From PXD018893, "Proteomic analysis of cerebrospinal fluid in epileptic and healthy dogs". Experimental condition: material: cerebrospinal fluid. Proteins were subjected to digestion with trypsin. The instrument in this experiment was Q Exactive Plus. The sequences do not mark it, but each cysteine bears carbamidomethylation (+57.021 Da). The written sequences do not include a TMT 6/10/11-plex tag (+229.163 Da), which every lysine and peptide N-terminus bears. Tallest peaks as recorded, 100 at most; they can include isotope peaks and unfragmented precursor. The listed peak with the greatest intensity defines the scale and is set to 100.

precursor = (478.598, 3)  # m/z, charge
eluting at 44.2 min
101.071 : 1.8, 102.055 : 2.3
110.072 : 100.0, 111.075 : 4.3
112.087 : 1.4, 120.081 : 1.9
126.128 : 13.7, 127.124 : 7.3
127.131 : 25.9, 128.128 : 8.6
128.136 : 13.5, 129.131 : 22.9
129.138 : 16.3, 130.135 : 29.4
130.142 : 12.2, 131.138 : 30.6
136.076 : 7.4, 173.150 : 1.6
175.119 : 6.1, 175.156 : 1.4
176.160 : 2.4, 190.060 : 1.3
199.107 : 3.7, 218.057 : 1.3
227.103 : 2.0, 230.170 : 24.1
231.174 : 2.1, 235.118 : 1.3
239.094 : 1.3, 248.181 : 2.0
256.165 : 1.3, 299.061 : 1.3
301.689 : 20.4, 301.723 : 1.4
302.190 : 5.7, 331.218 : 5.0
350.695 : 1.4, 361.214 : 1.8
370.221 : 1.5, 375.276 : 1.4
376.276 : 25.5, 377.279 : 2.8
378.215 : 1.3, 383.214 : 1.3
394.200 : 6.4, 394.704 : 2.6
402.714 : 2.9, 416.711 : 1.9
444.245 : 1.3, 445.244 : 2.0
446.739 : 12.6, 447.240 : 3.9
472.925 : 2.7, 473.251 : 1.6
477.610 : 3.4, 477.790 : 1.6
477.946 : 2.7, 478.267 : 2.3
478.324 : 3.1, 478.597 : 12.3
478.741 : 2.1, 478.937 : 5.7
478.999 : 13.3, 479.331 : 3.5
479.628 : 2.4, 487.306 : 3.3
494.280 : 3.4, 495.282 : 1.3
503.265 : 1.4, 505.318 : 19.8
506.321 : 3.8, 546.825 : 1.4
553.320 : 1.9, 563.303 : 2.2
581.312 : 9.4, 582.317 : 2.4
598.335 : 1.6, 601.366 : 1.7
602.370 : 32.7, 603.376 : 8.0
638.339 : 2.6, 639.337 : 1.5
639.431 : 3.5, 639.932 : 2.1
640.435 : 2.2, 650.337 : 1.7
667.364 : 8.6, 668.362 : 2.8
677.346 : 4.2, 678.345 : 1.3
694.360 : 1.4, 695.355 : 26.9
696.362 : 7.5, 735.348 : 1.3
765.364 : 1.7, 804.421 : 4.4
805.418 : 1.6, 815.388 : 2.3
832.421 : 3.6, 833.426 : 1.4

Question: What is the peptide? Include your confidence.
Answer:
- TYSNHPEK	99%

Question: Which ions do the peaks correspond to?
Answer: y1 = 376.276, y2 = 505.318, y3 = 602.370, y3++ = 301.689, y4++ = 370.221, b1 = 331.218, b2 = 494.280, b3 = 581.312, b4 = 695.355, b5 = 832.421, b5++ = 416.711, y2-H2O = 487.306, y4-H2O++ = 361.214, b3-H2O = 563.303, b4-H2O = 677.346, b5-NH3 = 815.388, a3 = 553.320, a4 = 667.364, a5 = 804.421, prec-NH3+++ = 472.925, prec+++ = 478.597, internal-PE-CO = 199.107, internal-PE = 227.103, internal-HP = 235.118, imm. E = 102.055, imm. H = 110.072, imm. Y = 136.076, intact tag = 230.170, reporter = 126.128, reporter = 127.124, reporter = 127.131, reporter = 128.128, reporter = 128.136, reporter = 129.131, reporter = 129.138, reporter = 130.135, reporter = 130.142, reporter = 131.138, imm. H iso1 = 111.075, intact tag iso1 = 231.174, y3++ iso1 = 302.190, y1 iso1 = 377.279, b2 iso1 = 495.282, y2 iso1 = 506.321, b3 iso1 = 582.317, y3 iso1 = 603.376, a4 iso1 = 668.362, b4-H2O iso1 = 678.345, b4 iso1 = 696.362, a5 iso1 = 805.418, b5 iso1 = 833.426

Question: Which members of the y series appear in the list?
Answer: y1, y2, y3 and y4.